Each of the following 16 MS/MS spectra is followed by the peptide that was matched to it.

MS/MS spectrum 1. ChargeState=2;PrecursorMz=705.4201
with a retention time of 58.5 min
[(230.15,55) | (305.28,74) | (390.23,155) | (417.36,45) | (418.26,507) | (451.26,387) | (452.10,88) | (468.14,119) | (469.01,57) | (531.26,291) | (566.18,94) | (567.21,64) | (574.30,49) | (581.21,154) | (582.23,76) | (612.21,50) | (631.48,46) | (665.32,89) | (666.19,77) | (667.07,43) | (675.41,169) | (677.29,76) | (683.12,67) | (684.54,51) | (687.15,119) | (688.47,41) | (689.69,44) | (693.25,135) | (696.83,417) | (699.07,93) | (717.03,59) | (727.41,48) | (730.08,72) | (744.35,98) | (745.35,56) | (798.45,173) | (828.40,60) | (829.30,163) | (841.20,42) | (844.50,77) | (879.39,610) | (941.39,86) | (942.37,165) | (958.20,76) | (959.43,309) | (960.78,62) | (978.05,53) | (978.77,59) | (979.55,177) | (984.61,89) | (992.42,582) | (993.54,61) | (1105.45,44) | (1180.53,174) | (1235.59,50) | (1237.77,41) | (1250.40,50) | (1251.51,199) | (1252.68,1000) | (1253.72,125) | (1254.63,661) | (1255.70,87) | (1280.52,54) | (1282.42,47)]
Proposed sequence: [+304.2071]-ILPVAWHNR
How sure: fairly confident, 95%
Calculated monoisotopic mass: 1408.8264 Da
Bond coverage: 6 of 8
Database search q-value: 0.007
Peak identities: y7 879.39 | y8 992.42 | b1 418.26 | precursor-H2O++ 696.83 | b2 531.26 | b5 798.45 | a1 390.23 | b6 984.61 | y5 683.12 | y8 iso1 993.54 | b8 1235.59 | y4 612.21 | b4 727.41

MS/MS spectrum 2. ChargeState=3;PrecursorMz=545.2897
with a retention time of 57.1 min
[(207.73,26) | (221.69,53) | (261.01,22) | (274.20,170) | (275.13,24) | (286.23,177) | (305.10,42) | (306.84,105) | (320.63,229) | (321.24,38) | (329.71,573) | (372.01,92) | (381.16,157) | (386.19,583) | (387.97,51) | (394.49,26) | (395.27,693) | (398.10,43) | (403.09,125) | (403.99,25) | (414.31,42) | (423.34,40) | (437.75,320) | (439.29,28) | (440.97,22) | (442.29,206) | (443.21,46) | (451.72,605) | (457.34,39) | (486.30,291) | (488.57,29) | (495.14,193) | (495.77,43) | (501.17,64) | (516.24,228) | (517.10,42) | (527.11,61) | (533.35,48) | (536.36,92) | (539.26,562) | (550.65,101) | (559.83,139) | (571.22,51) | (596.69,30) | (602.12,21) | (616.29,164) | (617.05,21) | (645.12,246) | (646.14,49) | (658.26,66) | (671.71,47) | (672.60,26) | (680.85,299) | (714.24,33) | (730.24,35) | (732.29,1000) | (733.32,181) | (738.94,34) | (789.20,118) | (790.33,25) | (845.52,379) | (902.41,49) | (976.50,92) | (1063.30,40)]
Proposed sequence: [+304.2071]-HESMISELEVR
How sure: confident, 99%
Calculated monoisotopic mass: 1632.8466 Da
Bond coverage: 10 of 10
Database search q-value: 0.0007
Peak identities: y6 732.29 | b4++ 395.27 | b5++ 451.72 | y3-NH3 or b4-H2O++ 386.19 | b3++ 329.71 | precursor-H2O+++ 539.26 | y7 845.52 | b9++ 680.85 | b6-H2O++ 486.30 | y5 645.12 | y4 516.24 | b1 442.29 | b6++ 495.14 | y6 iso1 733.32 | b2++ 286.23 | y2 274.20 | b8++ 616.29 | b7++ 559.83 | y3 403.09 | b4 789.20 | b7-H2O++ 550.65 | y8 976.50 | b3 658.26 | b1++ 221.69 | b2 571.22 | y5 iso1 646.14 | b5 902.41 | b1 iso1 443.21 | y4 iso1 517.10 | y7++ 423.34 | b10++ 730.24 | y10++ 596.69 | y3 iso1 403.99 | b4 iso1 790.33

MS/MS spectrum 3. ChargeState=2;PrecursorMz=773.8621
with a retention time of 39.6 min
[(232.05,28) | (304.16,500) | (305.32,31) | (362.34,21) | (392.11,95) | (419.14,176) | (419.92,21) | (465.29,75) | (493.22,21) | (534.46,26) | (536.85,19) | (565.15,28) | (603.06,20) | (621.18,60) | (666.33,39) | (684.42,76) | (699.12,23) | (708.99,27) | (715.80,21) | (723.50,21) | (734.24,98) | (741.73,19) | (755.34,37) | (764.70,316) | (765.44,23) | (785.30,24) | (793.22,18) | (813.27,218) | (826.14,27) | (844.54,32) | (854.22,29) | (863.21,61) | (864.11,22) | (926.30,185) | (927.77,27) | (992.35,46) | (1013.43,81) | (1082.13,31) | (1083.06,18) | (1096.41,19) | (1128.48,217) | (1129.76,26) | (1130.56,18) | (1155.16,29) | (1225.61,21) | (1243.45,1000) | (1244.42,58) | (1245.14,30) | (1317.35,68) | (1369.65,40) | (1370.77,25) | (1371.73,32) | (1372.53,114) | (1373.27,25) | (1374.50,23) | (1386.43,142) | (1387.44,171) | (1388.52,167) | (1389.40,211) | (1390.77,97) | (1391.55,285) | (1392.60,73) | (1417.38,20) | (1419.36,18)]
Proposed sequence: [+304.2071]-SYEEISDDER
How sure: confident, 99%
Calculated monoisotopic mass: 1545.7119 Da
Bond coverage: 9 of 9
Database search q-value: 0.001
Peak identities: b8 1243.45 | y2 304.16 | precursor-H2O++ 764.70 | b4 813.27 | b7 1128.48 | b5 926.30 | y3 419.14 | b9 1372.53 | y6 734.24 | b1 392.11 | b6 1013.43 | b3 684.42 | y7 863.21 | y5 621.18 | b8 iso1 1244.42 | y8 992.35 | b3-H2O 666.33 | a4 785.30 | y7 iso1 864.11 | b8-H2O 1225.61

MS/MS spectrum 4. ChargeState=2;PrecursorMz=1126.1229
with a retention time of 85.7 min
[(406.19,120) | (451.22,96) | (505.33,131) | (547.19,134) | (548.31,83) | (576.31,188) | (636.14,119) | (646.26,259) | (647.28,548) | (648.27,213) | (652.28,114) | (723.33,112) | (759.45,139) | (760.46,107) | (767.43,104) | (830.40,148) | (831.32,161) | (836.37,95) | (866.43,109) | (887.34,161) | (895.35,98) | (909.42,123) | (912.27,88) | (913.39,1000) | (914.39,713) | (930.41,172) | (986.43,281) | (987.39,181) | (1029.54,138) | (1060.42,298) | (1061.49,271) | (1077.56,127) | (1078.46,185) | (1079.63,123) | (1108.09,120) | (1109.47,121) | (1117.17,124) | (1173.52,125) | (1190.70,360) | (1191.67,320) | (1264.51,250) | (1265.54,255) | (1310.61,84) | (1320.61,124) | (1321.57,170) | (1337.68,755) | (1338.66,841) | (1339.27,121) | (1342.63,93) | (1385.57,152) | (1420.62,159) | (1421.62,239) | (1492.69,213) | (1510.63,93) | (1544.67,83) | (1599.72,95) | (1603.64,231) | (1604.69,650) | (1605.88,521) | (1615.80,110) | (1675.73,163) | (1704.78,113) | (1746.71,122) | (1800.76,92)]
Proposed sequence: [+304.2071]-ELVGYYIEASVAGSGK[+304.2071]
How sure: fairly confident, 90%
Calculated monoisotopic mass: 2250.2393 Da
Bond coverage: 9 of 15
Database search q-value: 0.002
Peak identities: y13 1605.88 | b3 646.26 | y11 1385.57 | b6 1029.54 | b2 547.19 | precursor-H2O++ 1117.17 | y7 909.42 | y9 1109.47 | a1 406.19 | y4 652.28 | y14 1704.78 | y5 723.33 | b5 866.43 | y1 451.22 | b12 1599.72 | b9 1342.63 | b15 1800.76

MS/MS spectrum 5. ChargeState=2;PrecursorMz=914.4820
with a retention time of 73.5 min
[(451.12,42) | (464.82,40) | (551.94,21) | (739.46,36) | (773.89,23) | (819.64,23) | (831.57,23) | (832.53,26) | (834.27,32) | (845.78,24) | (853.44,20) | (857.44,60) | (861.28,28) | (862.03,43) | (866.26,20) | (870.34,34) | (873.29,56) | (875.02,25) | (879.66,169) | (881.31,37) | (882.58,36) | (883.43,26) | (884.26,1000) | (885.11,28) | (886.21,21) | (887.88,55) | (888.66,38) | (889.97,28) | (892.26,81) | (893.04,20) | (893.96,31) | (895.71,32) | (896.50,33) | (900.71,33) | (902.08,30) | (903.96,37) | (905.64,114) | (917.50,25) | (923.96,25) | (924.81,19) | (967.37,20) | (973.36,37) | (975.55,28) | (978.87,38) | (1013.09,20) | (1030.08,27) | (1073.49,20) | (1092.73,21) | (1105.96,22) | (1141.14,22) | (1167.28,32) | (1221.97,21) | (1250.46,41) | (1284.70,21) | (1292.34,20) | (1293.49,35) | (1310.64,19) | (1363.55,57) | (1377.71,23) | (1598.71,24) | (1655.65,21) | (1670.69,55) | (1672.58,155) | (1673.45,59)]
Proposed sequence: [+304.2071]-C[+57.0215]LQFNETLTELR
How sure: fairly confident, 90%
Calculated monoisotopic mass: 1826.9521 Da
Bond coverage: 5 of 11
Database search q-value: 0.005
Peak identities: precursor-H2O++ 905.64 | y11 1363.55 | y10 1250.46 | b8-NH3 1293.49 | y8 975.55 | y7 861.28 | b4 853.44 | b5 967.37 | b8 1310.64

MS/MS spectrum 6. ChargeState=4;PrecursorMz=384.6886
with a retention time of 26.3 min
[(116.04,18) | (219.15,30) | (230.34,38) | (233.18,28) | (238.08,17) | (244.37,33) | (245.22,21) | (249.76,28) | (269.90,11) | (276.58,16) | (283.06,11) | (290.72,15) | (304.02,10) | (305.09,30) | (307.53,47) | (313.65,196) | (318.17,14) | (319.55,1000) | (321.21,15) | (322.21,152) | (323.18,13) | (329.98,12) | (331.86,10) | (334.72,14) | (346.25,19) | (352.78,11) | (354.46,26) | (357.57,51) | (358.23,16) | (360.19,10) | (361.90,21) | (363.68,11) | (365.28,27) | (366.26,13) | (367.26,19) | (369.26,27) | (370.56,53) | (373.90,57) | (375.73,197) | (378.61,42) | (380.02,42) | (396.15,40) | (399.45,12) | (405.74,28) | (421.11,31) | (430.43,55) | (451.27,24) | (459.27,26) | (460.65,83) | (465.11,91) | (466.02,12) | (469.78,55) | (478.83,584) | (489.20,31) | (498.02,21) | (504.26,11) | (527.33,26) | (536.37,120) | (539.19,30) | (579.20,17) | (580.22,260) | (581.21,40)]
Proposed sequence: [+304.2071]-C[+57.0215]DPERDHFR
How sure: confident, 98%
Calculated monoisotopic mass: 1534.7272 Da
Bond coverage: 4 of 8
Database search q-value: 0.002
Peak identities: y7+++ 319.55 | y7++ 478.83 | b2 580.22 | y7-H2O+++ 313.65 | y2 322.21 | y8++ 536.37 | b1 465.11 | b2 iso1 581.21 | y3 459.27 | b1 iso1 466.02

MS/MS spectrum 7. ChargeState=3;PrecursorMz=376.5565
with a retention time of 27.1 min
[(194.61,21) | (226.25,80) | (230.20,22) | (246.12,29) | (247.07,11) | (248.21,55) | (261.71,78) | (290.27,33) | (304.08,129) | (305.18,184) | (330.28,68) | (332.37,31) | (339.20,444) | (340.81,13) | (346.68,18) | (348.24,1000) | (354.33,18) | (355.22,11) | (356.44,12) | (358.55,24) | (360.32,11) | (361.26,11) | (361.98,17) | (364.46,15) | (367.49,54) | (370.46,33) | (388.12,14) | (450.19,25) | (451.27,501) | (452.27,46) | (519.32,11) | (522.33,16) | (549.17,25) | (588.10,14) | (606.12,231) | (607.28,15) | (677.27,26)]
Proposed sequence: [+304.2071]-MLGFLSR
How sure: fairly confident, 90%
Calculated monoisotopic mass: 1126.6493 Da
Bond coverage: 2 of 6
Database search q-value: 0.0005
Peak identities: b3 606.12 | b3++ 304.08 | y4++ 261.71 | y5++ 290.27 | b2 549.17 | b3 iso1 607.28

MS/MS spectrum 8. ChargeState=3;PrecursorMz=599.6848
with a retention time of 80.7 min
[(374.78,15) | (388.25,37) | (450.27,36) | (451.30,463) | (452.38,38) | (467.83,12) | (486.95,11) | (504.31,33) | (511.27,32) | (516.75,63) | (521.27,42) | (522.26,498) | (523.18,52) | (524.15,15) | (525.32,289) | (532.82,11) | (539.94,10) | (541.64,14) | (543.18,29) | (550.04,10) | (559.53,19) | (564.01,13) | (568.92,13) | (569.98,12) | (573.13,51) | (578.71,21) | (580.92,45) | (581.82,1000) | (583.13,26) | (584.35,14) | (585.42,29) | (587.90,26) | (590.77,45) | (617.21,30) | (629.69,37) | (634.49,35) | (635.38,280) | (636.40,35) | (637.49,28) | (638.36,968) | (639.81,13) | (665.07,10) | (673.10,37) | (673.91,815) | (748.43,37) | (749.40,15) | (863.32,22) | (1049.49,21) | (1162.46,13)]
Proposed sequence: [+304.2071]-SEVENWLLAK[+304.2071]
How sure: confident, 99%
Calculated monoisotopic mass: 1796.0329 Da
Bond coverage: 6 of 9
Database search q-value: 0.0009
Peak identities: b7++ 581.82 | b8++ 638.36 | b9++ 673.91 | y2 522.26 | y1 451.30 | b6++ or y6++ 525.32 | y3 635.38 | y2 iso1 523.18 | b2 521.27 | y1 iso1 452.38 | y4 748.43 | y3 iso1 636.40 | y2-H2O 504.31 | b5 863.32 | b6 1049.49

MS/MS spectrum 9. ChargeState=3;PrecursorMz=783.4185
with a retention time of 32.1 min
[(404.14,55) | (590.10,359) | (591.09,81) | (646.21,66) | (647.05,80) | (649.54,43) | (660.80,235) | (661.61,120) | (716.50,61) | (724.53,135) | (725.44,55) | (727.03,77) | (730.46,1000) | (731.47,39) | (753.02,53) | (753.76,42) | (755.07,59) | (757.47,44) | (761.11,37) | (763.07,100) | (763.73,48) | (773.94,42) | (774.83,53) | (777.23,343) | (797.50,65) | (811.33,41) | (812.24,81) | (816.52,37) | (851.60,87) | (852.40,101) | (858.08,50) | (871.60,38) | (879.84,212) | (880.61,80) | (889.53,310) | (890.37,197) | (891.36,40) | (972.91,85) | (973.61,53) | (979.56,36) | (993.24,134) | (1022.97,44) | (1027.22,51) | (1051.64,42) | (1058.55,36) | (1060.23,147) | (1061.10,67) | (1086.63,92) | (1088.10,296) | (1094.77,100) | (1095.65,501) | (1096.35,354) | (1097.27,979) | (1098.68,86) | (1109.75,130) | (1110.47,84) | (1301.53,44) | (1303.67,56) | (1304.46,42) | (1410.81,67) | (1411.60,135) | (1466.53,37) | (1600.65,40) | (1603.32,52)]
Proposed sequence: [+304.2071]-VLEAGDK[+304.2071]HYHPSC[+57.0215]AR
How sure: confident, 99%
Calculated monoisotopic mass: 2347.2352 Da
Bond coverage: 5 of 14
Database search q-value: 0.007
Peak identities: y5 590.10 | precursor-H2O+++ 777.23 | b6 889.53 | b10++ 879.84 | y12++ 852.40 | y14++ 972.91 | y5 iso1 591.09 | b3 646.21 | b1 404.14 | y11++ 816.52

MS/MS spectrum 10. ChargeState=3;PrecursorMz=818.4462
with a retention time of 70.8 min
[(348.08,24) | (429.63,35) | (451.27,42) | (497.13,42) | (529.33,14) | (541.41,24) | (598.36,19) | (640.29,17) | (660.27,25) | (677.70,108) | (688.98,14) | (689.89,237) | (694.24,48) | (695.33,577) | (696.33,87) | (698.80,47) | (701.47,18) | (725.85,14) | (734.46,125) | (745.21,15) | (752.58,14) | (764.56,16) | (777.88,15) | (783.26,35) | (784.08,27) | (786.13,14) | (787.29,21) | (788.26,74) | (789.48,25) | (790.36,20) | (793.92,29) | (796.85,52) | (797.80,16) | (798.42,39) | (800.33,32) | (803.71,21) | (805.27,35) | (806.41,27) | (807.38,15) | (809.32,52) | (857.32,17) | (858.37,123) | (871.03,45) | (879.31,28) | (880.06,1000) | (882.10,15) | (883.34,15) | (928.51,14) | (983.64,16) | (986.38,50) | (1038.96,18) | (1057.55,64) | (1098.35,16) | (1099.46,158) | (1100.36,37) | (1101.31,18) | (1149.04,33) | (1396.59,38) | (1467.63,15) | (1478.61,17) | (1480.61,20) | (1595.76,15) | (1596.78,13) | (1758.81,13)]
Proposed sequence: [+304.2071]-STYLNSEPTVAQYPFK[+304.2071]
How sure: confident, 99%
Calculated monoisotopic mass: 2452.3135 Da
Bond coverage: 6 of 15
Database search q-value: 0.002
Peak identities: b13++ 880.06 | y3 695.33 | b10-H2O++ 689.89 | b7 1099.46 | b11++ 734.46 | y4 858.37 | y9++ 677.70 | y3 iso1 696.33 | y6 1057.55 | y5 986.38 | b10++ 698.80 | b13-H2O++ 871.03 | y1 451.27 | b12++ 798.42 | b10 1396.59 | b7 iso1 1100.36 | y4++ 429.63 | y3++ 348.08 | b11 1467.63 | b12 1595.76 | b12 iso1 1596.78 | b13 1758.81

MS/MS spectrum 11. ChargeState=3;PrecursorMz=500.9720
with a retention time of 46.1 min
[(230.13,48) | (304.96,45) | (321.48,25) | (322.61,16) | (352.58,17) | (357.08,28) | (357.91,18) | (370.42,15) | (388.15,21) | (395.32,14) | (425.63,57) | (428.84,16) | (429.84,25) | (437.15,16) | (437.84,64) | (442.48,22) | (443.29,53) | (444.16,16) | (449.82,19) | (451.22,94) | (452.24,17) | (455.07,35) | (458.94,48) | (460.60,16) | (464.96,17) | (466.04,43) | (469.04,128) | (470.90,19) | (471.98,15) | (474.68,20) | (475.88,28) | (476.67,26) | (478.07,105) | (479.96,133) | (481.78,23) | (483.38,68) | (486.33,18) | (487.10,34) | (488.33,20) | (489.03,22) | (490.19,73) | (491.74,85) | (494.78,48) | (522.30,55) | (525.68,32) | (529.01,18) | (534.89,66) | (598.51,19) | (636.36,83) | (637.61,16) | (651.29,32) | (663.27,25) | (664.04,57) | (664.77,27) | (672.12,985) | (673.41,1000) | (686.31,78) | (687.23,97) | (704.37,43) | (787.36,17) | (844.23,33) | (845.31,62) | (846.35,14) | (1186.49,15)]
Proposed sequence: [+304.2071]-FRLEEAK[+304.2071]
How sure: fairly confident, 90%
Calculated monoisotopic mass: 1499.8957 Da
Bond coverage: 3 of 6
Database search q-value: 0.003
Peak identities: y1 451.22 | b5++ 490.19 | y2 522.30 | b3-NH3 704.37 | y3 651.29

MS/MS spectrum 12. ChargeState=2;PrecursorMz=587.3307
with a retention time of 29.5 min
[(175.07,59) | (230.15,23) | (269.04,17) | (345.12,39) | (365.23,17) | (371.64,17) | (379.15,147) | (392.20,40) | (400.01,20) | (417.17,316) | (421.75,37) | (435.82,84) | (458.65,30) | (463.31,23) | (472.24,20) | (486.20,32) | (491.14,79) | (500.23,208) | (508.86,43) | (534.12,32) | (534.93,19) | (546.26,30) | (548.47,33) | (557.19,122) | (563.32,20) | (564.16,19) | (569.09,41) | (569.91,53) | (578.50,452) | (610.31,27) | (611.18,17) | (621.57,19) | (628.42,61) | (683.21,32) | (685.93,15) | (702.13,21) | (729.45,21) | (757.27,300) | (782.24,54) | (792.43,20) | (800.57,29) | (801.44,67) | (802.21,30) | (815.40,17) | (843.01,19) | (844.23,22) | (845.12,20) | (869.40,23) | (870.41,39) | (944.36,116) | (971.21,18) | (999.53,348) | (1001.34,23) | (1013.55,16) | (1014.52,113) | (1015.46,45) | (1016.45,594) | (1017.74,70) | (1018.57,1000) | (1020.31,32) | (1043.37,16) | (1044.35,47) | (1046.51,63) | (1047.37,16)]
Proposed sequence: [+304.2071]-SVHELER
How sure: confident, 98%
Calculated monoisotopic mass: 1172.6474 Da
Bond coverage: 6 of 6
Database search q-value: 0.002
Peak identities: precursor-H2O++ 578.50 | b6 999.53 | y3 417.17 | b4 757.27 | b6++ 500.23 | b4++ 379.15 | b5++ 435.82 | b2 491.14 | b3 628.42 | y1 175.07 | y6 782.24 | b1 392.20 | b5 870.41 | y5 683.21 | y4 546.26 | b3-H2O 610.31 | a2 463.31 | a4 729.45

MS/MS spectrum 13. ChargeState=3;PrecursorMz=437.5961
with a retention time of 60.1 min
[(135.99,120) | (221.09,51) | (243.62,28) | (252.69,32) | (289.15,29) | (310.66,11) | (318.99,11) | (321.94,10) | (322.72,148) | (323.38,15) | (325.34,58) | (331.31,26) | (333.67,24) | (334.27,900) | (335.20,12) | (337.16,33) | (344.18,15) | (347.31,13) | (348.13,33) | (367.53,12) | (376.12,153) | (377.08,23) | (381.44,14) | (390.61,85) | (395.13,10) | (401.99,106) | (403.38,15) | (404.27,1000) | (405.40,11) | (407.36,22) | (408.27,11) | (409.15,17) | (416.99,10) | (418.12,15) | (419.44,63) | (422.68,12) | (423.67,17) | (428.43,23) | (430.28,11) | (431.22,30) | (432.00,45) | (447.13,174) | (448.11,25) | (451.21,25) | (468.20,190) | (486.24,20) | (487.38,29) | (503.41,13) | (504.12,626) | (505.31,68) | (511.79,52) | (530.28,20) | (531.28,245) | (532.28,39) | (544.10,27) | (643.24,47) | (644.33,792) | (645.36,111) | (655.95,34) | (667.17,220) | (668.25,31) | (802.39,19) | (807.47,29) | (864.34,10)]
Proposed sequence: [+304.2071]-LLIYGASNR
How sure: confident, 99%
Calculated monoisotopic mass: 1309.7679 Da
Bond coverage: 6 of 8
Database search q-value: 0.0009
Peak identities: b4++ 404.27 | y6++ 334.27 | b3 644.33 | y5 504.12 | b2 531.28 | y6 667.17 | b6++ 468.20 | y4 447.13 | y3 376.12 | b3++ 322.72 | Imm-Y 135.99 | b3 iso1 645.36 | y7++ 390.61 | y5 iso1 505.31 | b7++ 511.79 | b2 iso1 532.28 | y5++ 252.69 | y6 iso1 668.25 | y2 289.15 | b4 807.47 | y5-H2O++ 243.62 | y4 iso1 448.11 | y3 iso1 377.08

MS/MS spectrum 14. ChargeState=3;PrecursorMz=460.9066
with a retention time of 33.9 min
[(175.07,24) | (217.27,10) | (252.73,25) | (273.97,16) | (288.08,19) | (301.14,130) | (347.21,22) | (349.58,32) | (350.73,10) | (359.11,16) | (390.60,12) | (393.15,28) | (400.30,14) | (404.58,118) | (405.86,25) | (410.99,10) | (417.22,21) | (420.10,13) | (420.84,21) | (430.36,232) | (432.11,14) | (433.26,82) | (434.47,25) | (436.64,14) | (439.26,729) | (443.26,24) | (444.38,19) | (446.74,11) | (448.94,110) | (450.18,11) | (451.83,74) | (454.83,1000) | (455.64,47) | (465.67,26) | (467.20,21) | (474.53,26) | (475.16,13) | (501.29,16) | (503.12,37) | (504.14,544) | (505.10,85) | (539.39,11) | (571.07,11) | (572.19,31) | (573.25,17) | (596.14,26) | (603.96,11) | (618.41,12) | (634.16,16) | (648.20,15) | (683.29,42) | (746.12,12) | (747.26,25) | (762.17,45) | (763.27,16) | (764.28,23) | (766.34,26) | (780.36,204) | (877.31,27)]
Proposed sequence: [+304.2071]-QAPPSEYER
How sure: confident, 99%
Calculated monoisotopic mass: 1379.7006 Da
Bond coverage: 7 of 8
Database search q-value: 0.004
Peak identities: precursor-H2O+++ 454.83 | y7++ 439.26 | b2 504.14 | y7-H2O++ 430.36 | y6 780.36 | b3++ 301.14 | b6-H2O++ 448.94 | b2 iso1 505.10 | b1 433.26 | y5 683.29 | b4++ 349.58 | b5++ 393.15 | y7 877.31 | y4 596.14 | y8-H2O++ 465.67 | y1 175.07 | y3 467.20

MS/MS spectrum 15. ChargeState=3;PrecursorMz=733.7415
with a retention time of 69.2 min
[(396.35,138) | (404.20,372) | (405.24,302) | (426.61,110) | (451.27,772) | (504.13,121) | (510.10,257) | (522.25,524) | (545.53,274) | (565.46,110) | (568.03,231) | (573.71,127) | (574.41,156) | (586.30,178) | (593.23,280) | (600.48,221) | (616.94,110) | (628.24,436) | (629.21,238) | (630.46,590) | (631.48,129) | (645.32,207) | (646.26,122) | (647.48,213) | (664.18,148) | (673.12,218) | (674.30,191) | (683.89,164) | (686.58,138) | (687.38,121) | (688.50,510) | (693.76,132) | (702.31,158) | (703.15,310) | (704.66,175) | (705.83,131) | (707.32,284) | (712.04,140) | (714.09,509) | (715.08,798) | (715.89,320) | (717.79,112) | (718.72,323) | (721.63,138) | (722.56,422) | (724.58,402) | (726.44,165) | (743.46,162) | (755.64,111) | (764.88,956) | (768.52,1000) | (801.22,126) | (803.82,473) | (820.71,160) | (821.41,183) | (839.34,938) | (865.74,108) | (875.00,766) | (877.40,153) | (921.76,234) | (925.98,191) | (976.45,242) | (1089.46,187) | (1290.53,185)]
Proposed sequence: [+304.2071]-C[+57.0215]DVVVVGGGISGMAAAK[+304.2071]
How sure: fairly confident, 90%
Calculated monoisotopic mass: 2198.2048 Da
Bond coverage: 8 of 16
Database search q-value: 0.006
Peak identities: b13++ 768.52 | b15++ 839.34 | y1 451.27 | b16++ 875.00 | y2 522.25 | b14++ 803.82 | b12++ 703.15 | y3 593.23 | b6 976.45 | b9++ 574.41 | b5 877.40 | y4 664.18 | b9-H2O++ 565.46

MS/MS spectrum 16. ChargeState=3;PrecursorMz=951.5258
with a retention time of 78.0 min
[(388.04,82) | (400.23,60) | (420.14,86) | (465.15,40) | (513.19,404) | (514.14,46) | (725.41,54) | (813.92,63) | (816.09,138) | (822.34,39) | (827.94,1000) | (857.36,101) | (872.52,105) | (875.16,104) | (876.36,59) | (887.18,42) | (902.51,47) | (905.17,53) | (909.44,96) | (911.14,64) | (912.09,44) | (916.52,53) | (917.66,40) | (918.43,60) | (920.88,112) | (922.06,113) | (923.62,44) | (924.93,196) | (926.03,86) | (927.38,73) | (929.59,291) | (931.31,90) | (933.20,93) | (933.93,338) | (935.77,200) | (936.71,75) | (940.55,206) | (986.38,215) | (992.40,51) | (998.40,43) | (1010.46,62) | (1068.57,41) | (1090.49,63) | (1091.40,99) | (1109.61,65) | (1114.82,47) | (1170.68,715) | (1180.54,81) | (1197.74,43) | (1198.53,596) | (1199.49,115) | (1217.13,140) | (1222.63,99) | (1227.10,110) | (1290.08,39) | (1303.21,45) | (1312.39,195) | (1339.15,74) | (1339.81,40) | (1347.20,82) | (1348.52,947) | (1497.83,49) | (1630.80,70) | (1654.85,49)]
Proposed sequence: [+304.2071]-DGFTLATVLK[+304.2071]PDEGTADLPAGR
How sure: confident, 99%
Calculated monoisotopic mass: 2851.5577 Da
Bond coverage: 12 of 21
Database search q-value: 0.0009
Peak identities: b10++ 827.94 | b17++ 1170.68 | y12 1198.53 | y5 513.19 | b12++ 933.93 | y10 986.38 | b12-H2O++ 924.93 | y21++ 1217.13 | y13++ 816.09 | y12 iso1 1199.49 | y15++ 922.06 | b18++ 1227.10 | y14++ 872.52 | y9 857.36 | b9 1222.63 | b6 909.44 | b1 420.14 | y13 1630.80 | b8 1109.61 | b7 1010.46 | y4 400.23 | b4 725.41 | b7-H2O 992.40 | b10 1654.85 | y5 iso1 514.14 | b13++ 998.40 | b15-H2O++ 1068.57 | b21++ 1339.81

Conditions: The sample under study is from Homo sapiens. The study asks how extracellular matrix remodelling in heart failure changes the RNA-binding protein hnRNPC, its localisation to the sarcomeric Z-disk, and alternative splicing. The proteomics part uses hnRNPC immunoprecipitation and TMT-labelled quantitative proteomics. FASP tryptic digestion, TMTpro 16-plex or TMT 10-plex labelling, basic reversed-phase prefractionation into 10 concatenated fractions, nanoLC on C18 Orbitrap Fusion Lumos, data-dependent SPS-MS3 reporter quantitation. Protease used: trypsin. MS2 spectra: CID, acquired on Orbitrap Fusion Lumos. Fragment m/z values are accurate only to about 0.5.